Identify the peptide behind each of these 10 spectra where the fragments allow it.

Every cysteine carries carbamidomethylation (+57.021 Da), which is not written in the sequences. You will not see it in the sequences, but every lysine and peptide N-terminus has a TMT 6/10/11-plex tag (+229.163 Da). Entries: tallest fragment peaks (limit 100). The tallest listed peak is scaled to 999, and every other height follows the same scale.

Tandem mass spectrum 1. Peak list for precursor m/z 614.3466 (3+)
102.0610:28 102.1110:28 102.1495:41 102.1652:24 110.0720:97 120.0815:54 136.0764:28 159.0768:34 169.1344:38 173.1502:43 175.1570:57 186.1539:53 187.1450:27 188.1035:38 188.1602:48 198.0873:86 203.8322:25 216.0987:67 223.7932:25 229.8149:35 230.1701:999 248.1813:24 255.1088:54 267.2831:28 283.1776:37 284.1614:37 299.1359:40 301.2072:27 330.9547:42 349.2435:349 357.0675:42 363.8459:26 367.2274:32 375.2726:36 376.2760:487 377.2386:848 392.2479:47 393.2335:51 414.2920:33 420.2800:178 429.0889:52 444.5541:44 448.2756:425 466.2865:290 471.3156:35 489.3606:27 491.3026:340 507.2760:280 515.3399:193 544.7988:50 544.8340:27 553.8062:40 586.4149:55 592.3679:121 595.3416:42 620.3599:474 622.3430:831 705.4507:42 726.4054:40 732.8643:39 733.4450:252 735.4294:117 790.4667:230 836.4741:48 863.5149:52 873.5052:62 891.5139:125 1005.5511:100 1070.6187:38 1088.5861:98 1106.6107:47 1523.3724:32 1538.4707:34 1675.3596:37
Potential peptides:
- YNILGTNTIMDK (almost certain)
Identified fragments: tag ion = 230.1701 | y(3) = 622.3430 | y(1) = 376.2760 | b(3) = 620.3599 | y(2) = 491.3026 | b(2) = 507.2760 | b(4) = 733.4450 | b(5) = 790.4667 | b(6) = 891.5139 | a(3) = 592.3679 | y(4) = 735.4294 | b(7) = 1005.5511 | b(8)-H2O = 1088.5861 | int TN-H2O = 198.0873 | int TN = 216.0987 | b(6)-H2O = 873.5052 | a(6) = 863.5149 | b(1) = 393.2335 | y(5) = 836.4741 | b(8) = 1106.6107 | a(4) = 705.4507 | int TN-CO = 188.1035 | int GT = 159.0768 | imm(Y) = 136.0764

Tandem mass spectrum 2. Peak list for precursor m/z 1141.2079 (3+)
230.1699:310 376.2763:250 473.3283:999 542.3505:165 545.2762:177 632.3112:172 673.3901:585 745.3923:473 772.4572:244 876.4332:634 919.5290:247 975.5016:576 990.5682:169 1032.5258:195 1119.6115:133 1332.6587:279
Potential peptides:
- AEDSLMVGNADLNDSVENTEAFVMS[Phospho]PK (almost certain)
Identified fragments: y(2) = 473.3283 | b(6) = 876.4332 | y(4)-H3PO4 = 673.3901 | b(7) = 975.5016 | b(5) = 745.3923 | tag ion = 230.1699 | y(1) = 376.2763 | y(6)-H3PO4 = 919.5290 | y(5)-H3PO4 = 772.4572 | b(8) = 1032.5258 | b(3) = 545.2762 | b(4) = 632.3112 | y(7)-H3PO4 = 990.5682 | y(3)-H3PO4 = 542.3505 | y(8)-H3PO4 = 1119.6115

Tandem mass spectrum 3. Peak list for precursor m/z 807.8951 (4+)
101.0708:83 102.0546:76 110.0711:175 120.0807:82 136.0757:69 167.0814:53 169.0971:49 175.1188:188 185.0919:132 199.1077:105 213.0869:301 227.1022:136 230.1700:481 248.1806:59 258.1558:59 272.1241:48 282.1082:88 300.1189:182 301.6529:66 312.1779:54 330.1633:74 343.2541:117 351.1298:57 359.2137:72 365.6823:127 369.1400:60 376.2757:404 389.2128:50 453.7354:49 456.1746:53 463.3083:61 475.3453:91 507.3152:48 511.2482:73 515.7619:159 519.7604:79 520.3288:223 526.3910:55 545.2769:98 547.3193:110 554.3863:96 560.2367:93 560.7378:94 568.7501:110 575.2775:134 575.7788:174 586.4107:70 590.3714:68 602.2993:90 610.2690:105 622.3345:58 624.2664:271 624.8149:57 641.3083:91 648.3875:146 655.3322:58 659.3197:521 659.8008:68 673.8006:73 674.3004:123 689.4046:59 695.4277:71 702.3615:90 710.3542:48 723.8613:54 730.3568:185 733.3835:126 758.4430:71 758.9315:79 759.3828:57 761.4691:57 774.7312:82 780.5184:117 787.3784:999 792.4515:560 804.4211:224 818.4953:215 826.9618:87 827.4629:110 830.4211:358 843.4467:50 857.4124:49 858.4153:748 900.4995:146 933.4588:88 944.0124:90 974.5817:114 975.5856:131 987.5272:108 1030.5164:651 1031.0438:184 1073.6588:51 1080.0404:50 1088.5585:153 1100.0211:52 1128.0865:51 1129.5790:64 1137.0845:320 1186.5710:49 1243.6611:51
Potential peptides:
- EGEGGAGAPDSSSFS[Phospho]PKVPEAGESLATR (almost certain)
Identified fragments: b(7) = 787.3784 | b(8) = 858.4153 | y(10) = 1030.5164 | y(13)++ = 792.4515 | b(5) = 659.3197 | tag ion = 230.1700 | a(8) = 830.4211 | y(20)-H3PO4++ = 1137.0845 | int PD = 213.0869 | y(8) = 804.4211 | y(1) = 175.1188 | b(6) = 730.3568 | y(18)-H3PO4++ = 1031.0438 | int PDS = 300.1189 | y(10)++ = 515.7619 | y(19)-H3PO4++ = 1088.5585 | y(15)-H3PO4++ = 900.4995 | int PE = 227.1022 | int PD-CO = 185.0919 | y(7) = 733.3835 | y(5) = 547.3193 | y(14)-H3PO4++ M+1 = 827.4629 | y(17)-H3PO4++ = 987.5272 | int PE-CO = 199.1077 | b(3) = 545.2769 | int PKV = 554.3863 | b(5)-H2O = 641.3083 | b(4) = 602.2993 | y(16)-H3PO4++ = 944.0124 | a(6) = 702.3615 | int PDS-H2O = 282.1082 | y(9) = 933.4588 | y(14)-H3PO4++ = 826.9618 | imm(F) = 120.0807 | imm(E) = 102.0546 | int ESL = 330.1633 | b(1) = 359.2137 | y(11) = 1129.5790 | y(2)-H2O = 258.1558 | a(7) = 759.3828 | b(18)++ = 1100.0211 | y(18)++ = 1080.0404 | y(23)+++ = 857.4124 | int AP = 169.0971

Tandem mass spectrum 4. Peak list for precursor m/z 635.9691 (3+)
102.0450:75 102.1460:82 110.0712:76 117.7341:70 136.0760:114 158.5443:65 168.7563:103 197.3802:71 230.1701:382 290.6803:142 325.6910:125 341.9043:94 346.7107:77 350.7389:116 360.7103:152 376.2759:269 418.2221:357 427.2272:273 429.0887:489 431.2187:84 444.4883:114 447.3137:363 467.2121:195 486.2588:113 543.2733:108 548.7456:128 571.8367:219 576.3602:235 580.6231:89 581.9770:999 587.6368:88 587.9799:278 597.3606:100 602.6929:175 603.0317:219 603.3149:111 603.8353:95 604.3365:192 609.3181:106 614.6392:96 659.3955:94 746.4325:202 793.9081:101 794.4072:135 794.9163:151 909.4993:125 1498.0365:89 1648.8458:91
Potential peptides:
- HRGS[Phospho]ADYSM[Oxidation]EAK (almost certain)
Identified fragments: tag ion = 230.1701 | y(2) = 447.3137 | b(6)-H3PO4++ = 418.2221 | y(1) = 376.2759 | y(3) = 576.3602 | b(6)++ = 467.2121 | b(5)-H3PO4++ = 360.7103 | b(3)++ = 290.6803 | b(7)++ = 548.7456 | imm(Y) = 136.0760 | p-H3PO4+++ = 603.3149 | b(8)-H3PO4++ = 543.2733 | p-CH4SO+++ = 614.6392 | y(4)-CH4SO = 659.3955 | imm(H) = 110.0712

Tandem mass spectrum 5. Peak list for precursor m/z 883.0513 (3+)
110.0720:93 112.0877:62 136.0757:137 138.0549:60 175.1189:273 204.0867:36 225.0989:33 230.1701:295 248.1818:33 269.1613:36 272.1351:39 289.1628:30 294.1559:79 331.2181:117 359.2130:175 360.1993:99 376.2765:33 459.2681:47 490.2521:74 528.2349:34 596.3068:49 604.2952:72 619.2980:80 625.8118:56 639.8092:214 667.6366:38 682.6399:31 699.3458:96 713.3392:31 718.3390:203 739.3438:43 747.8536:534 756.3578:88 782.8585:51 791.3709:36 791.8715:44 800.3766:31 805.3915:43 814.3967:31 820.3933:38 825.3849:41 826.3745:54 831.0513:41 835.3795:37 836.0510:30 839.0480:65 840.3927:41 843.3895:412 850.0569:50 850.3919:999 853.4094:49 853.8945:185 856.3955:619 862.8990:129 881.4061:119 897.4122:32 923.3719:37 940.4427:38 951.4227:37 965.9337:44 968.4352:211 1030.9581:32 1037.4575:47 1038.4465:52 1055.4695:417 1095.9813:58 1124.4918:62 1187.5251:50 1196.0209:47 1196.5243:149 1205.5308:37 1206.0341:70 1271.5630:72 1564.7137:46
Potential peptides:
- EMNNYSPGRFS[Phospho]PDSHCVANR (almost certain)
Identified fragments: p-H3PO4+++ = 850.3919 | b(11)-H3PO4++ = 747.8536 | y(9) = 1055.4695 | y(7) = 843.3895 | tag ion = 230.1701 | y(1) = 175.1189 | b(9)++ = 639.8092 | b(6) = 968.4352 | b(4) = 718.3390 | b(13)-H3PO4++ = 853.8945 | b(1) = 359.2130 | imm(Y) = 136.0757 | b(5) = 881.4061 | a(1) = 331.2181 | y(3) = 360.1993 | imm(H) = 110.0720 | y(6) = 756.3578 | y(5) = 619.2980 | b(2) = 490.2521 | y(11)-H3PO4 = 1271.5630 | b(3) = 604.2952 | imm(R-NH3) = 112.0877 | y(10)-H3PO4 = 1124.4918 | y(19)-H3PO4++ = 1095.9813 | y(9)-NH3 = 1038.4465 | a(5) = 853.4094 | y(9)-H2O = 1037.4575 | y(4) = 459.2681 | b(15)-H3PO4++ = 965.9337 | y(14)-H3PO4++ M+1 = 791.8715 | y(7)-H2O = 825.3849 | y(2)-NH3 = 272.1351 | a(6) = 940.4427 | y(14)-H3PO4++ = 791.3709 | y(9)++ = 528.2349 | int SH = 225.0989 | b(14)-H3PO4++ = 897.4122 | b(10)++ = 713.3392 | y(2) = 289.1628

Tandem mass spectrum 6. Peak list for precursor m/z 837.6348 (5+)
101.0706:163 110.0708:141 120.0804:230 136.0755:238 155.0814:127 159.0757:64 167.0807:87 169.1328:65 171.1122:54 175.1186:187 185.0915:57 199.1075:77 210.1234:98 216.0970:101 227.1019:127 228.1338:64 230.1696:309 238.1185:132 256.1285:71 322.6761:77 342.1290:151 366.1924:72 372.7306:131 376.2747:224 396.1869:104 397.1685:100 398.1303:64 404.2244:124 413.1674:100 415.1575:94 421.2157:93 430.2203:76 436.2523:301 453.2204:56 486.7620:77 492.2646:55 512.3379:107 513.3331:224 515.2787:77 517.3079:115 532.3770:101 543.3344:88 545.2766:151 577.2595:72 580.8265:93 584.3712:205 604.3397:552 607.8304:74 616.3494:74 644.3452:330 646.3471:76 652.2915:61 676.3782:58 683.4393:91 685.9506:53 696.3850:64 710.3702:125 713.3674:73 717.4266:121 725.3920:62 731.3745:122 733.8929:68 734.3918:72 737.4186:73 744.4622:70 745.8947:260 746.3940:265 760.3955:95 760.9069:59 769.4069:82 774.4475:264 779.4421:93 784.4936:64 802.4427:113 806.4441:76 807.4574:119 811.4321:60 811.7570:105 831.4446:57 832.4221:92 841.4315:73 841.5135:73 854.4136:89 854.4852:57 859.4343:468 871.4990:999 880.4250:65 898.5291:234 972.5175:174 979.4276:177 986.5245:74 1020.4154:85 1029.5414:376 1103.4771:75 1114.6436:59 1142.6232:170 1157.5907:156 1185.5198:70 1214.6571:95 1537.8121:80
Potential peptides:
- EEGVSQLGLGT[Phospho]PSAPESPGKPVSGVQGNDPGISLTQR (about even)
- EEGVSQLGLGTPS[Phospho]APESPGKPVSGVQGNDPGISLTQR (less likely)
- EEGVSQLGLGTPSAPES[Phospho]PGKPVSGVQGNDPGISLTQR (less likely)
- EEGVSQLGLGTPSAPESPGKPVS[Phospho]GVQGNDPGISLTQR (less likely)
Identified fragments for the leading candidate: y(8) = 871.4990 | y(5) = 604.3397 | b(6) = 859.4343 | b(8) = 1029.5414 | b(4) = 644.3452 | tag ion = 230.1696 | y(8)++ = 436.2523 | y(7) = 774.4475 | y(1) = 175.1186 | b(7) = 972.5175 | b(9) = 1142.6232 | imm(Q) = 101.0706 | y(11) = 1157.5907 | b(3) = 545.2766 | int PSA-H2O = 238.1185 | y(3) = 404.2244 | b(5) = 731.3745 | y(6) = 717.4266 | y(4) = 517.3079 | int PGK = 512.3379 | int QGND = 415.1575 | b(14)-H3PO4 = 1537.8121 | a(4) = 616.3494 | y(9) = 986.5245 | b(5)-H2O = 713.3674 | b(6)-H2O = 841.4315 | int PSA = 256.1285 | int GLG = 228.1338 | a(6) = 831.4446

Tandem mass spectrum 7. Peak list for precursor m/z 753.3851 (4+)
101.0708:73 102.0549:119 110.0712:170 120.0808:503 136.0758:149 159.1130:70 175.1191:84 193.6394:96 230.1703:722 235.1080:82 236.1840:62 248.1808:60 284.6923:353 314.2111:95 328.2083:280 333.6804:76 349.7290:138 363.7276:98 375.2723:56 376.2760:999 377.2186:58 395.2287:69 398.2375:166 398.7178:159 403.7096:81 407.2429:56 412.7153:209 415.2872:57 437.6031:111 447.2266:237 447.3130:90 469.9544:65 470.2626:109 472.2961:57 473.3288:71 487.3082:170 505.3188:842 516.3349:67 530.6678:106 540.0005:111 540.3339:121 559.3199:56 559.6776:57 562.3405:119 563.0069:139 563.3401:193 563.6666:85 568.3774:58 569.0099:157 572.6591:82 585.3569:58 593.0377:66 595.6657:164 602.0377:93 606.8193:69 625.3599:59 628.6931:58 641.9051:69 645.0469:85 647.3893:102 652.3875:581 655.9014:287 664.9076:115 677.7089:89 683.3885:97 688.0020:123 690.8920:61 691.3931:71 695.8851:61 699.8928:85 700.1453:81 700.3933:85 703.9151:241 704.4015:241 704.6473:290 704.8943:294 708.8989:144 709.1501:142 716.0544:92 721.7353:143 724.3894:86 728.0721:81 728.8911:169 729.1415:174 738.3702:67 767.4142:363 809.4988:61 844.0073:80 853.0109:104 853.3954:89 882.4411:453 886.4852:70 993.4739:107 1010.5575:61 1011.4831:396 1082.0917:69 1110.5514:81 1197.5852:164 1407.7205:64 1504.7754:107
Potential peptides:
- RLS[Phospho]SAS[Phospho]TGKPPLSVEDDFEK (highly likely)
- RLS[Phospho]SAST[Phospho]GKPPLSVEDDFEK (less likely)
Identified fragments for the leading candidate: y(1) = 376.2760 | y(2) = 505.3188 | tag ion = 230.1703 | y(3) = 652.3875 | imm(F) = 120.0808 | y(5) = 882.4411 | y(6) = 1011.4831 | y(4) = 767.4142 | b(3)-H3PO4++ = 284.6923 | b(9)-H3PO4++ = 704.8943 | b(4)-H3PO4++ = 328.2083 | b(6)-H3PO4++ = 447.2266 | b(5)++ = 412.7153 | p-H3PO4++++ M+1 = 729.1415 | y(2)-H2O = 487.3082 | p-H3PO4++++ = 728.8911 | y(8) = 1197.5852 | imm(E) = 102.0549 | y(11) = 1504.7754 | y(6)-H2O = 993.4739 | b(5)-H3PO4++ = 363.7276 | b(1)++ = 193.6394 | y(7) = 1110.5514 | b(5)-H2O++ = 403.7096 | b(3)++ = 333.6804 | int PPLS = 395.2287 | int TGK = 516.3349 | y(10) = 1407.7205 | y(14)++ = 1010.5575 | b(3)-H3PO4 = 568.3774 | int GK = 415.2872

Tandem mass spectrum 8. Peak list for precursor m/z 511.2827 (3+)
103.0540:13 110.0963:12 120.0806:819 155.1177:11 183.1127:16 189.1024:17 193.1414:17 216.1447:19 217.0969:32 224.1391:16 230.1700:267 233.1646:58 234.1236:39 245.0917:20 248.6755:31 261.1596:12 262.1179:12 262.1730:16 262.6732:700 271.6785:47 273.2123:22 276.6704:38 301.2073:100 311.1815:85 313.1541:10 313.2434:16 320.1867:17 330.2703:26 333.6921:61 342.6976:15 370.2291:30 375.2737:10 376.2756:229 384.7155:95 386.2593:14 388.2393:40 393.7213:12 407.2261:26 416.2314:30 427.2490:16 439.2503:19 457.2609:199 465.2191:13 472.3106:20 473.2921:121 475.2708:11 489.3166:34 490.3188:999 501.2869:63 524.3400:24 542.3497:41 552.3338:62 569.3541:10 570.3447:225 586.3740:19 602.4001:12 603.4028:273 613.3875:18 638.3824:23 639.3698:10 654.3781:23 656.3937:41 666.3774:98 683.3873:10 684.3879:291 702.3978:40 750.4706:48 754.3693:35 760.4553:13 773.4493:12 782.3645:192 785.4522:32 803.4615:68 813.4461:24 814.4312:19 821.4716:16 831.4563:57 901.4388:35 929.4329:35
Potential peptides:
- ASS[Phospho]LNFLNK (almost certain)
Identified fragments: y(2) = 490.3188 | imm(F) = 120.0806 | b(5)-H3PO4 = 684.3879 | y(3) = 603.4028 | tag ion = 230.1700 | y(1) = 376.2756 | b(4)-H3PO4 = 570.3447 | b(3)-H3PO4 = 457.2609 | b(5) = 782.3645 | y(2)-NH3 = 473.2921 | b(1) = 301.2073 | int FL-CO = 233.1646 | b(6)-H3PO4 = 831.4563 | y(4) = 750.4706 | b(2) = 388.2393 | int NF-CO = 234.1236 | b(6) = 929.4329 | a(6) = 901.4388 | a(5) = 754.3693 | b(2)-H2O = 370.2291 | a(1) = 273.2123 | y(2)-H2O = 472.3106 | y(3)-NH3 = 586.3740 | int FL = 261.1596 | int NF = 262.1179

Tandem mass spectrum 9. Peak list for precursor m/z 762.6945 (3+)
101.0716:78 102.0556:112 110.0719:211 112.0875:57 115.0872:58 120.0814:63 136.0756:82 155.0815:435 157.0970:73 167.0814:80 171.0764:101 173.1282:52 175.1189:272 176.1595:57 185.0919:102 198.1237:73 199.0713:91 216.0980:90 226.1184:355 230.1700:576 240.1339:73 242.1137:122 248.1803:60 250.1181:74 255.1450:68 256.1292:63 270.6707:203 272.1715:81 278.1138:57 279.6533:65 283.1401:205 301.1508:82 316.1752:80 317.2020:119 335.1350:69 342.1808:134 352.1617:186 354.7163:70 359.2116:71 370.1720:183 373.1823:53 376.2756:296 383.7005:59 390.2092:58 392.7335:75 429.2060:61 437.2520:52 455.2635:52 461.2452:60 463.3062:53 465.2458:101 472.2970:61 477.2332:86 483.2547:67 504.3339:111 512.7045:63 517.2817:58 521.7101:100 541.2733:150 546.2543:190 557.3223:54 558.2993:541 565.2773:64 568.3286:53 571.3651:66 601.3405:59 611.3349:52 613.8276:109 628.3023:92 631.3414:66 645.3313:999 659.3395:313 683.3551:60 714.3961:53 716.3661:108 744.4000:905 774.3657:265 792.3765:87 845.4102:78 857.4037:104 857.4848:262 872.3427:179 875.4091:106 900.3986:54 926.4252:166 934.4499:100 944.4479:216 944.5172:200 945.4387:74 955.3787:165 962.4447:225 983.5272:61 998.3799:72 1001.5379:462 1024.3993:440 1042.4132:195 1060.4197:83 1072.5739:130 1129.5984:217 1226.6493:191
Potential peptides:
- SCS[Phospho]IDTSPGAGSLVSPASQR (almost certain)
Identified fragments: y(6) = 645.3313 | y(7) = 744.4000 | tag ion = 230.1700 | y(5) = 558.2993 | y(10) = 1001.5379 | int PG = 155.0815 | int PGA = 226.1184 | b(4)-H3PO4 = 659.3395 | y(1) = 175.1189 | b(5)-H3PO4 = 774.3657 | y(8) = 857.4848 | b(7)-H3PO4 = 962.4447 | y(12) = 1129.5984 | int PGAG = 283.1401 | y(9) = 944.5172 | b(7)-H2O = 1042.4132 | y(13) = 1226.6493 | b(3)-H3PO4 = 546.2543 | int PGAGS = 370.1720 | b(5) = 872.3427 | b(6)-H2O = 955.3787 | y(5)-NH3 = 541.2733 | y(11) = 1072.5739 | int SPG = 242.1137 | b(1) = 317.2020 | y(13)++ = 613.8276 | b(6)-H3PO4 = 875.4091 | int SP = 185.0919 | y(6)-NH3 = 628.3023 | int SQ = 216.0980 | b(2) = 477.2332 | b(7) = 1060.4197 | int SP-H2O = 167.0814 | imm(Q) = 101.0716 | int SP-CO = 157.0970 | int PGAGSL = 483.2547 | y(5)++ = 279.6533 | int SPA = 256.1292 | y(10)-H2O = 983.5272 | y(4) = 461.2452 | y(3) = 390.2092 | imm(R-NH3) = 112.0875 | y(3)-NH3 = 373.1823

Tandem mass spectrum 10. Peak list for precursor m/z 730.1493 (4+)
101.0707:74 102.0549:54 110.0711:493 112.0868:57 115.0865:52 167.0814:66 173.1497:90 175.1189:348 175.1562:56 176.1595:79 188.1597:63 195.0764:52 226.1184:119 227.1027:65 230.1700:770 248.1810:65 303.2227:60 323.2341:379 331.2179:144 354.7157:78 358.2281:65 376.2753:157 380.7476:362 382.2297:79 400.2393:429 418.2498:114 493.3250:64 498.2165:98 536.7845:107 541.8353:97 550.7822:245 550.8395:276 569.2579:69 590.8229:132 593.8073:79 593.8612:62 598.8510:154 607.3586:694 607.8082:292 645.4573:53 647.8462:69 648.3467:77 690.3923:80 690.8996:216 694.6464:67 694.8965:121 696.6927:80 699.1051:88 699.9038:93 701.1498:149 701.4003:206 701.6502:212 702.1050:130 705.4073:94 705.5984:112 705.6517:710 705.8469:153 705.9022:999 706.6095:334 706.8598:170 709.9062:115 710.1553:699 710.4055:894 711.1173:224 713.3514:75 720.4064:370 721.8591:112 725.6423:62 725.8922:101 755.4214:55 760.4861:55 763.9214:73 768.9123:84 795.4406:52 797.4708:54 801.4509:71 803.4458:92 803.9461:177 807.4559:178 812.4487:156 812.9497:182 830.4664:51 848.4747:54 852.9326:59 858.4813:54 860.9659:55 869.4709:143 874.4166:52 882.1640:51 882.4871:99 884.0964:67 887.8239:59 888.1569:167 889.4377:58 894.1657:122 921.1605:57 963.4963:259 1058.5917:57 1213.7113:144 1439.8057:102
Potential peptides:
- TS[Phospho]PLKDNPSPEPQLDDIKR (almost certain)
Identified fragments: p-H3PO4++++ M+1 = 705.9022 | tag ion = 230.1700 | p-H3PO4++++ = 705.6517 | y(8)++ = 607.3586 | b(2)-H3PO4 = 400.2393 | y(3)++ = 323.2341 | y(10)++ = 720.4064 | y(4)++ = 380.7476 | y(1) = 175.1189 | b(9)-H3PO4++ = 690.8996 | int DDIK = 701.4003 | y(12)++ M+1 = 812.9497 | y(17)+++ = 807.4559 | b(11)-H3PO4++ = 803.9461 | y(12)++ = 812.4487 | b(7)-H3PO4++ = 598.8510 | y(8) = 1213.7113 | b(1) = 331.2179 | y(13)++ = 869.4709 | b(6)++ = 590.8229 | y(10) = 1439.8057 | p-NH3++++ = 725.8922 | b(2) = 498.2165 | b(6)-H3PO4++ = 541.8353 | y(12)-H2O++ = 803.4458 | b(7)++ M+1 = 648.3467 | imm(Q) = 101.0707 | y(11)++ = 763.9214 | int PQLDD = 569.2579 | b(7)++ = 647.8462 | p-H2O++++ = 725.6423 | a(1) = 303.2227 | b(11)++ = 852.9326 | imm(R-NH3) = 112.0868 | y(4) = 760.4861 | imm(E) = 102.0549 | int PLKDN = 797.4708 | y(5)-NH3 = 858.4813 | y(3) = 645.4573

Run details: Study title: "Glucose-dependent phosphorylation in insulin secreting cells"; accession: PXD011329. Organism(s): Rattus norvegicus. Digestion: trypsin. Tandem mass spectra were obtained on LTQ Orbitrap Elite.